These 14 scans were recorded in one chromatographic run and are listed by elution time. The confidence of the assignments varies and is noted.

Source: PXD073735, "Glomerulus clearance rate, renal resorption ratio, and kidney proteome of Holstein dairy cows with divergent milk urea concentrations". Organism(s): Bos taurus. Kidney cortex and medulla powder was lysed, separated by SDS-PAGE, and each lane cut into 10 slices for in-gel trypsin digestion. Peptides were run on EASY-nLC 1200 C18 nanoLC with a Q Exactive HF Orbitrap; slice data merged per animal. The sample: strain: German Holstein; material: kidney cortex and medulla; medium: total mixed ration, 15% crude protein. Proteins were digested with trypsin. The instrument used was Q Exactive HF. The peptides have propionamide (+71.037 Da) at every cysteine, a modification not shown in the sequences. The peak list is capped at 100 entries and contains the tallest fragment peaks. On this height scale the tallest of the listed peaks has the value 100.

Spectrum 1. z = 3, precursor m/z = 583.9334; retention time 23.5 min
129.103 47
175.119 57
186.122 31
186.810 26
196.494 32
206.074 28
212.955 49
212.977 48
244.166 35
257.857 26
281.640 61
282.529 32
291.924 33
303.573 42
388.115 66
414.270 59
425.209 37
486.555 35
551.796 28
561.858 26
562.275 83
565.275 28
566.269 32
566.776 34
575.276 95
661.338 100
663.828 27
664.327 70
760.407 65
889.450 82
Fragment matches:
| m/z | ion |
|---|---|
| 175.119 | y1 |
| 281.640 | y4++ |
| 388.115 | b3-H2O |
| 562.275 | y4 |
| 661.338 | y5 |
| 663.828 | y11-H2O++ |
| 664.327 | y11-NH3++ |
| 760.407 | y6 |
| 889.450 | y7 |
Best match: EEM[Oxidation]QNNVEVVH[Oxidation]AYR
Probability correct: 30%
Also possible: another sequence or form, probability 70%

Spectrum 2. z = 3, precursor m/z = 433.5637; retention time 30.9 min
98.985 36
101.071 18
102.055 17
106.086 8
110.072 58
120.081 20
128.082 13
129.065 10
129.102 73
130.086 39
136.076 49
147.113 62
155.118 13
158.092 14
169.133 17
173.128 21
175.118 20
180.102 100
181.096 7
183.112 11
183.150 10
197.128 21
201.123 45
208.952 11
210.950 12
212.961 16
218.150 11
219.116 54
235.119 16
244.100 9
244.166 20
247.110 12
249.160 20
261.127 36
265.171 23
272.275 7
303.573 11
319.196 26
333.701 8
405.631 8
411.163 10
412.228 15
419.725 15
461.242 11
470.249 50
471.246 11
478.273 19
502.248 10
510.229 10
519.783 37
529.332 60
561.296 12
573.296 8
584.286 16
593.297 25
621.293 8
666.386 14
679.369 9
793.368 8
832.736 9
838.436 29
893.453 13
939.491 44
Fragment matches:
| m/z | ion |
|---|---|
| 110.072 | immonium H |
| 129.102 | y1-H2O |
| 130.086 | y1-NH3 |
| 147.113 | y1 |
| 197.128 | b2-CH4SO |
| 201.123 | y2-NH3 |
| 218.150 | y2 |
| 219.116 | internal M[Oxidation]V-CO |
| 235.119 | internal HP |
| 247.110 | internal M[Oxidation]V |
| 261.127 | b2 |
| 265.171 | y5++ |
| 319.196 | y3 |
| 333.701 | y6++ |
| 411.163 | internal TGDH |
| 412.228 | prec-CH4SO+++ |
| 419.725 | y8++ |
| 461.242 | b4 |
| 470.249 | y9++ |
| 519.783 | y10++ |
| 529.332 | y5 |
| 593.297 | y11++ |
| 666.386 | y6 |
| 838.436 | y8 |
| 939.491 | y9 |
Best match: IM[Oxidation]VTGDHPITAK
Probability correct: 99%
Formula: C56H95N15O18S | Monoisotopic mass: 1297.6700 Da

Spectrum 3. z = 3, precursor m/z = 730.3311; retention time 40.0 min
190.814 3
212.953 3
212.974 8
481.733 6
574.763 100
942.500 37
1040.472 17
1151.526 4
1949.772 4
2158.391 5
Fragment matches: no ion series assigned
Best match: LGQGCFGEVWM[Oxidation]GTWNGTTR via the M+2 peak
Probability correct: 40%
Also possible: another sequence or form, probability 60%

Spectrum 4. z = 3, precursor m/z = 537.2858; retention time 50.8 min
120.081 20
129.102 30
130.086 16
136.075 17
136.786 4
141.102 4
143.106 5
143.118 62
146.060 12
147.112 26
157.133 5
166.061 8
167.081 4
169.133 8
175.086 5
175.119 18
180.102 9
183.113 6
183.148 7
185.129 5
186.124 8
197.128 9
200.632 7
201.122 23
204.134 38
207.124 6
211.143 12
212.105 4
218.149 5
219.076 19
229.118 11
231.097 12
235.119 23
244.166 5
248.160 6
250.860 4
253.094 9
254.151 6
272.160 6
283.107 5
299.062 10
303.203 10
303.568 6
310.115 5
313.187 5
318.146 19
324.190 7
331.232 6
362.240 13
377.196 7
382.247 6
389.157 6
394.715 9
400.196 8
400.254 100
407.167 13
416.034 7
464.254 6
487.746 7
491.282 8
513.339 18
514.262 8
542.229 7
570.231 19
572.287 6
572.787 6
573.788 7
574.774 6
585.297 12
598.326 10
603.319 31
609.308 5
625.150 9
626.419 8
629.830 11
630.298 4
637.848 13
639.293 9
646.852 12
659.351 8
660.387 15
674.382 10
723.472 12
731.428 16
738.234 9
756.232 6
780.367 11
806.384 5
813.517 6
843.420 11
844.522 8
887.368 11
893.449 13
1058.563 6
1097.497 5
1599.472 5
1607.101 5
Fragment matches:
| m/z | ion |
|---|---|
| 129.102 | y1-H2O |
| 130.086 | y1-NH3 |
| 136.075 | immonium Y |
| 147.112 | y1 |
| 186.124 | y2-H2O |
| 200.632 | y4++ |
| 204.134 | y2 |
| 254.151 | internal PVG |
| 303.203 | y3 |
| 310.115 | internal HGD |
| 318.146 | b2 |
| 362.240 | y7++ |
| 400.254 | y4 |
| 407.167 | internal PHGD |
| 513.339 | y5 |
| 570.231 | internal PHGDY |
| 598.326 | y11++ |
| 626.419 | y6 |
| 637.848 | y12-H2O++ |
| 646.852 | y12++ |
| 723.472 | y7 |
| 887.368 | b7 |
| 1097.497 | b9 |
Best match: VW[Dioxidation]PHGDYPLIPVGK
Probability correct: 90%
Formula: C77H112N18O20 | Monoisotopic mass: 1608.8300 Da | Source protein: Catalase (CAT, P00432) | Location: 302-315 | Taxon: Bos taurus

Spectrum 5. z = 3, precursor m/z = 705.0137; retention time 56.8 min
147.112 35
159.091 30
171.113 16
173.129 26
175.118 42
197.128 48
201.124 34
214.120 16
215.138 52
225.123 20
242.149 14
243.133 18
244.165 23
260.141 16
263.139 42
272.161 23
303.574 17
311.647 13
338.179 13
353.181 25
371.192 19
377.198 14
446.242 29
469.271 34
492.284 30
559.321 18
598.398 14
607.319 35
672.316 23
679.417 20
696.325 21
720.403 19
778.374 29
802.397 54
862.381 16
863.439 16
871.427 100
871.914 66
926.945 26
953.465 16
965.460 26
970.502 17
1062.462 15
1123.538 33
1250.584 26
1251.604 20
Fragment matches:
| m/z | ion |
|---|---|
| 175.118 | y1 |
| 215.138 | a2 |
| 225.123 | b2-H2O |
| 243.133 | b2 |
| 338.179 | internal SHI |
| 353.181 | b3-H2O |
| 371.192 | b3 |
| 607.319 | y5 |
| 720.403 | y6 |
| 871.427 | y16++ |
| 926.945 | y17-NH3++ |
Best match: ELQPGSHIQSDAEIDAFVR via the M+1 peak
Probability correct: 80%
Also possible: ELQPGSHIQ[Deamidated]SDAEIDAFVR, probability 10%
The 1 Da shift has two readings: isotope or deamidation.
Source protein: Choline dehydrogenase (CHDH, E1BES2) | Location: 513-531 | Taxon: Bos taurus

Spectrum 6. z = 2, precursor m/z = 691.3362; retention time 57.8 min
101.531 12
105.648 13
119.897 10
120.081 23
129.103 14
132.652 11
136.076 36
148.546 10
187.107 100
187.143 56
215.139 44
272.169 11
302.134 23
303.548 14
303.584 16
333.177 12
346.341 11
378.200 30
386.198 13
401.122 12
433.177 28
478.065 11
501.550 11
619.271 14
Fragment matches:
| m/z | ion |
|---|---|
| 136.076 | immonium Y |
| 187.107 | y2 |
| 187.143 | a2 |
| 215.139 | b2 |
| 302.134 | y3 |
| 378.200 | b3 |
| 433.177 | internal LGM[Oxidation]D |
| 619.271 | y6 |
Best match: TIYISGQLGM[Oxidation]DPA
Probability correct: 80%
Also possible: another sequence or form, probability 20%

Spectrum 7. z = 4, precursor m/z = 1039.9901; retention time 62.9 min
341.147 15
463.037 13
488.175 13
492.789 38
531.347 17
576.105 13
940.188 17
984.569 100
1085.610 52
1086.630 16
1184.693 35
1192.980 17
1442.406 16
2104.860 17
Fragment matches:
| m/z | ion |
|---|---|
| 341.147 | internal PEN |
| 492.789 | y9++ |
| 531.347 | y5 |
| 984.569 | y9 |
| 1085.610 | y10 |
| 1184.693 | y11 |
Best match: ITN[Deamidated]GTHSEATSEQSQQNSLQDSGPQESEVTPENILTVAK via the M+1 peak
Probability correct: 40%
Also possible: ITNGTHSEATSEQSQQN[Deamidated]SLQDSGPQESEVTPENILTVAK via the M+1 peak, probability 10%; another sequence or form, probability 50%

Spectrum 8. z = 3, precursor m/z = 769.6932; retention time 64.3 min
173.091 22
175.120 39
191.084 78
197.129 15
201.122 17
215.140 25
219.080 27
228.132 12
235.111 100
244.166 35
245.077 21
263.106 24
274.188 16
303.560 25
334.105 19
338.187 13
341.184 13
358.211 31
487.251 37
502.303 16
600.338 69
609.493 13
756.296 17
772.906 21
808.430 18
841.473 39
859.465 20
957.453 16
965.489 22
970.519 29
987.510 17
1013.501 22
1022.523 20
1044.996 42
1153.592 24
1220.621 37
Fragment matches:
| m/z | ion |
|---|---|
| 191.084 | a2 |
| 201.122 | internal IS |
| 219.080 | b2 |
| 244.166 | y2 |
| 245.077 | internal DE |
| 334.105 | b3 |
| 341.184 | y3-NH3 |
| 358.211 | y3 |
| 487.251 | y4 |
| 600.338 | y5 |
| 841.473 | y8 |
| 970.519 | y9 |
| 1044.996 | y18++ |
| 1220.621 | y11 |
Best match: SMDENLM[Oxidation]HISYEAGILENPK
Probability correct: 85%
Also possible: another sequence or form, probability 15%
Formula: C98H155N25O35S2 | Monoisotopic mass: 2306.0559 Da | Source protein: Argininosuccinate synthase (ASS1, P14568) | Location: 180-199 | Taxon: Bos taurus

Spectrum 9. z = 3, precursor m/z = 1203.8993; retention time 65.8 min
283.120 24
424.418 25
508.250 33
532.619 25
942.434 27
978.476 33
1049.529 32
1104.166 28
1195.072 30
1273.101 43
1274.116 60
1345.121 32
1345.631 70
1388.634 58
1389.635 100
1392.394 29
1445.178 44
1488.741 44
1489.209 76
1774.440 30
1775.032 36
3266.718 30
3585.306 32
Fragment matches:
| m/z | ion |
|---|---|
| 508.250 | y4 |
| 978.476 | y8 |
| 1049.529 | y9 |
| 1273.101 | y23++ |
| 1345.121 | y25++ |
| 1345.631 | y25++ 13C |
| 1388.634 | y26++ |
| 1445.178 | y27++ |
Best match: TTEETASLSGSPAQSSCQVEHSSALAVEELGFER via the M+1 peak
Probability correct: 60%
Also possible: another sequence or form, probability 40%

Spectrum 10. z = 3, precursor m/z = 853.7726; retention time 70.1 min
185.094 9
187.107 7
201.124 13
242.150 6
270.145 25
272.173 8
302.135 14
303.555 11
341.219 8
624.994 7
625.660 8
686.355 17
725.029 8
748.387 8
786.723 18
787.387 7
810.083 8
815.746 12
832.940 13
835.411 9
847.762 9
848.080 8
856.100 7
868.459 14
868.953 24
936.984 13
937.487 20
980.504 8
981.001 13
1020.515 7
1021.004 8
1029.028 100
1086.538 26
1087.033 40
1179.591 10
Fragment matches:
| m/z | ion |
|---|---|
| 185.094 | internal PS |
| 187.107 | internal SV |
| 201.124 | b2 |
| 242.150 | internal AAV |
| 270.145 | b3-H2O |
| 302.135 | internal SVD |
| 341.219 | internal AAVV |
| 815.746 | y22+++ |
| 832.940 | y14++ |
| 847.762 | prec-NH3+++ |
| 868.459 | y15++ |
| 868.953 | y15++ 13C |
| 936.984 | y16++ |
| 937.487 | y16++ 13C |
| 980.504 | y17++ |
| 981.001 | y17++ 13C |
| 1020.515 | y18-NH3++ |
| 1029.028 | y18++ |
| 1086.538 | y19++ |
| 1087.033 | y19++ 13C |
| 1179.591 | y21++ |
Best match: LSSVDPSHAAVVNRFWLFGGNER via the M+1 peak
Probability correct: 90%
Formula: C115H172N34O33 | Monoisotopic mass: 2557.2826 Da | Source protein: Glycine N-acyltransferase (GLYAT, Q2KIR7) | Location: 169-191 | Taxon: Bos taurus

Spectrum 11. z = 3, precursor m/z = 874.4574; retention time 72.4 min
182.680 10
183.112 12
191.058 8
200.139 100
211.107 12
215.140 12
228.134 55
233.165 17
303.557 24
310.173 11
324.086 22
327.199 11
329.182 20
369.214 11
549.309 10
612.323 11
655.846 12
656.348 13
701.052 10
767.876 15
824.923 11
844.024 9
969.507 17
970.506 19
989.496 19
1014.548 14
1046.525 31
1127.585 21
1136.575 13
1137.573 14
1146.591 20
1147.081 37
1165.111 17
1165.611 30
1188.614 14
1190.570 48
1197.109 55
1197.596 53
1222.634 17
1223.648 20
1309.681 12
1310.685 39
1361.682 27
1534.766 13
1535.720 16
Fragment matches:
| m/z | ion |
|---|---|
| 200.139 | a2 |
| 211.107 | b2-NH3 |
| 215.140 | internal LT |
| 228.134 | b2 |
| 329.182 | b3 |
| 767.876 | y14++ |
| 1046.525 | y19++ |
| 1137.573 | b21++ |
| 1146.591 | y21++ |
| 1165.111 | y22-CH4SO++ |
| 1165.611 | y22-CH4SO++ 13C |
| 1188.614 | y22-NH3++ |
| 1190.570 | y11 |
| 1197.109 | y22++ |
| 1534.766 | y14 |
Best match: NLTSLTETLLSEKPTLAQGEM[Oxidation]EAK via the M+1 peak
Probability correct: 85%
Also possible: another sequence or form, probability 15%
Formula: C111H190N28O42S | Monoisotopic mass: 2619.3313 Da | Source protein: Organic solute transporter subunit beta (SLC51B, A0JNM1) | Location: 90-113 | Taxon: Bos taurus

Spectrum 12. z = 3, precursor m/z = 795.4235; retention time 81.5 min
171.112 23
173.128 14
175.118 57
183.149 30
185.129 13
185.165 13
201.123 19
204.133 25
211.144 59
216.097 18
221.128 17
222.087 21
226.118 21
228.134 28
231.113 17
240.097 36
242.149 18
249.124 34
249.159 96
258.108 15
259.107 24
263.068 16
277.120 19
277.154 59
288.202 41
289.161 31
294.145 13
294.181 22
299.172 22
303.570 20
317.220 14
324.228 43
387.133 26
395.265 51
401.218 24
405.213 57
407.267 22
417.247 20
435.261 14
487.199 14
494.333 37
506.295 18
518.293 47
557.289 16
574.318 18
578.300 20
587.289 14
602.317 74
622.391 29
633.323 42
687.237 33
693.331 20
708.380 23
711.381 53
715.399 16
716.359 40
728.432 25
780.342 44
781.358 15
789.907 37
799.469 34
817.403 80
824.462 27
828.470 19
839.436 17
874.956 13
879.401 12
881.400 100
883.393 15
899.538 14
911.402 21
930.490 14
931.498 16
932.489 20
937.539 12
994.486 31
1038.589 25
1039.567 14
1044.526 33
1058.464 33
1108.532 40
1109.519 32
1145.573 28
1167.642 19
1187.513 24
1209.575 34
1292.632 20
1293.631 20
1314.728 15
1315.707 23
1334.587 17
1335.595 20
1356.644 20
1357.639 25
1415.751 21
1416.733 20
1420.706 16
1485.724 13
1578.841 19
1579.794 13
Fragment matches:
| m/z | ion |
|---|---|
| 175.118 | y1 |
| 249.159 | a2 |
| 277.154 | b2 |
| 288.202 | y2 |
| 299.172 | internal AVQ |
| 324.228 | internal PLL |
| 395.265 | internal PLLA |
| 405.213 | b3 |
| 417.247 | y3 |
| 494.333 | internal PLLAV |
| 518.293 | y4 |
| 622.391 | internal PLLAVQ |
| 633.323 | y5 |
| 716.359 | y6-CH4SO |
| 728.432 | b6 |
| 799.469 | b7 |
| 817.403 | y7-CH4SO |
| 881.400 | y7 |
| 930.490 | y8-CH4SO |
| 931.498 | y8-CH4SO 13C |
| 994.486 | y8 |
| 1044.526 | y9-CH4SO |
| 1108.532 | y9 |
| 1145.573 | y10-CH4SO |
| 1209.575 | y10 |
| 1356.644 | y11 |
| 1357.639 | y11 13C |
| 1420.706 | y12-CH4SO |
Best match: YLQPLLAVQFTNLTM[Oxidation]DTEIR via the M+2 peak
Probability correct: 98%
Formula: C107H172N26O33S | Monoisotopic mass: 2381.2301 Da | Source protein: Sodium/potassium-transporting ATPase subunit beta (ATP1B1, G3MWR4) | Location: 254-273 | Taxon: Bos taurus

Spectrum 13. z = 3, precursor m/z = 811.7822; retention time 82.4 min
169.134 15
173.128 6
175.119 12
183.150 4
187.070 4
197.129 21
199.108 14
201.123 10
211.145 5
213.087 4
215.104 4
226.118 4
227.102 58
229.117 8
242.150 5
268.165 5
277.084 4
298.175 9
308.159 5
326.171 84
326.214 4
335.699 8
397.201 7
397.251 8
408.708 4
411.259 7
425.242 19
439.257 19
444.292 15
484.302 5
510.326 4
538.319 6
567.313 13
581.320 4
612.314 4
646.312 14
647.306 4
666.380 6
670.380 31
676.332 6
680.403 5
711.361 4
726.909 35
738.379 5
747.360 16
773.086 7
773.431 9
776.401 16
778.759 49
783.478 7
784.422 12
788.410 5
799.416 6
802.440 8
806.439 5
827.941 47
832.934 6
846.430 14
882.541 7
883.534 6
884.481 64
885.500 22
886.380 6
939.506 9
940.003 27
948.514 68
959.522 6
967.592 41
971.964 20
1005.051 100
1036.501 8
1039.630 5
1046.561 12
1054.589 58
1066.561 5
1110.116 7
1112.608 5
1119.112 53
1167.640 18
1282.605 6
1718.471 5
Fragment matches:
| m/z | ion |
|---|---|
| 169.134 | a2 |
| 173.128 | internal LS-CO |
| 175.119 | y1 |
| 183.150 | internal LP-CO |
| 187.070 | internal DA |
| 197.129 | b2 |
| 199.108 | internal PE-CO |
| 201.123 | internal LS |
| 211.145 | internal LP |
| 215.104 | internal N[Deamidated]V |
| 227.102 | internal PE |
| 229.117 | internal EV |
| 242.150 | internal LQ |
| 298.175 | a3 |
| 308.159 | b3-H2O |
| 326.171 | b3 |
| 335.699 | y6++ |
| 425.242 | b4 |
| 439.257 | internal PEVL |
| 444.292 | y4 |
| 510.326 | a5 |
| 538.319 | b5 |
| 567.313 | internal PEVLQ |
| 666.380 | b6 |
| 670.380 | y6 |
| 726.909 | y13++ |
| 776.401 | b14++ |
| 778.759 | y21+++ |
| 783.478 | y7 |
| 784.422 | y14++ |
| 827.941 | y15++ |
| 882.541 | y8 |
| 884.481 | y16++ |
| 939.506 | y17-H2O++ |
| 940.003 | y17-NH3++ |
| 948.514 | y17++ |
| 1005.051 | y18++ |
| 1054.589 | y19++ |
| 1110.116 | y20-H2O++ |
| 1112.608 | y10 |
| 1119.112 | y20++ |
| 1167.640 | y21++ |
Best match: VPEVLQLSDALRDN[Deamidated]VLPELGVR
Probability correct: 95%
Formula: C107H181N29O35 | Monoisotopic mass: 2432.3275 Da | Source protein: Cysteine--tRNA ligase, cytoplasmic (CARS1, A0AAF6DLF4) | Location: 702-723 | Taxon: Bos taurus

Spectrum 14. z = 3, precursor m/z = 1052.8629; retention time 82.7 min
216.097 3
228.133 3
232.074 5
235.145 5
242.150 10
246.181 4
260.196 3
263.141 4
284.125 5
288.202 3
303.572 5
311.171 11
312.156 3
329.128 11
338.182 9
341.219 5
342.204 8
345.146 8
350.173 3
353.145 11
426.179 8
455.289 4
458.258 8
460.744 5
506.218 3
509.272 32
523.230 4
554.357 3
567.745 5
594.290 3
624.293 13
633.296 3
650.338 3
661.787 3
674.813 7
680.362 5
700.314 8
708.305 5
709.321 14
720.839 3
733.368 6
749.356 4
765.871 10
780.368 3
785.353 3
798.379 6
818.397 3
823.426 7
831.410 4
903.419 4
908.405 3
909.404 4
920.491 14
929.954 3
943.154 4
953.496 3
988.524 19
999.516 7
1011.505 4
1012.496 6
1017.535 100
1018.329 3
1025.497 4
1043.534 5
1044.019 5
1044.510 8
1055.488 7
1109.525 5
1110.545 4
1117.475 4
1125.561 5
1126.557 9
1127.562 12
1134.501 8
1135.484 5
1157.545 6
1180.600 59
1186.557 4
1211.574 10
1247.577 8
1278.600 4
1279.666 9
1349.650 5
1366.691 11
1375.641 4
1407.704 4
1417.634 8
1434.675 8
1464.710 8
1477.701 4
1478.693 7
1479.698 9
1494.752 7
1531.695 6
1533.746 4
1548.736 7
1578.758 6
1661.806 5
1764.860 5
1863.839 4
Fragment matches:
| m/z | ion |
|---|---|
| 216.097 | internal QS |
| 232.074 | b2 |
| 235.145 | internal VY-CO |
| 242.150 | internal LQ |
| 263.141 | internal VY |
| 329.128 | b3 |
| 338.182 | y2 |
| 342.204 | internal IVE |
| 350.173 | internal SVY |
| 426.179 | b4 |
| 460.744 | y8++ |
| 509.272 | y9++ |
| 523.230 | b5 |
| 594.290 | internal PPIDNG |
| 733.368 | b7 |
| 823.426 | y7 |
| 920.491 | y8 |
| 943.154 | y26+++ |
| 999.516 | y9-H2O |
| 1017.535 | y9 |
| 1117.475 | b11-NH3 |
| 1134.501 | b11 |
| 1180.600 | y10 |
| 1247.577 | b12 |
| 1279.666 | y11 |
| 1366.691 | y12 |
| 1417.634 | b14-H2O |
| 1494.752 | y13 |
| 1531.695 | b15-NH3 |
| 1548.736 | b15 |
| 1661.806 | b16 |
Best match: CGPPPPIDNGDITSLLQSVYPPGSIVEYR via the M+1 peak
Probability correct: 99%
Formula: C141H219N35O45S | Monoisotopic mass: 3154.5645 Da